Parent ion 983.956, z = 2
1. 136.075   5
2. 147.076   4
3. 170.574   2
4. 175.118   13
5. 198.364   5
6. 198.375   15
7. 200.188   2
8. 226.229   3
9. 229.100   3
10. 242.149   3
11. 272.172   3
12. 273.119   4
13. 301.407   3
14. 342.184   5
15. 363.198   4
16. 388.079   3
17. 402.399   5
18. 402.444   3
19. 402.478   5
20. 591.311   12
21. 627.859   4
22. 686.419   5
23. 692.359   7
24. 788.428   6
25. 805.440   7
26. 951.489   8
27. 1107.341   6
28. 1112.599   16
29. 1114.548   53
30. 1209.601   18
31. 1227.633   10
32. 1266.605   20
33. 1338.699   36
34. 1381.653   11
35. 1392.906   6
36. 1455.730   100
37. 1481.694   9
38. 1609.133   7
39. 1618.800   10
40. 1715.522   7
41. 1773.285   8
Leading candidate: TSC[+57.0215]YPMIYYSSTQLPR (prob. 99%)
Molecular formula: C87H131N21O27S2
Matched intensity: 48%
Bond coverage: 8 of 15
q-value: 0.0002
Neutral mass: 1965.897 Da
Stretches of unproven order: T1-C3, P5-M6, S10-L14
Assignments: 175.118 y1, 272.172 y2, 788.428 y7, 951.489 y8, 1114.548 y9, 1227.633 y10, 1455.730 y12, 1618.800 y13, 229.100 int(PM), 242.149 int(QL), 342.184 int(PMI), 136.075 immonium Y

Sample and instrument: Organism: Schistosoma mansoni. Protein digestion was performed with trypsin. Measured on Q Exactive HF.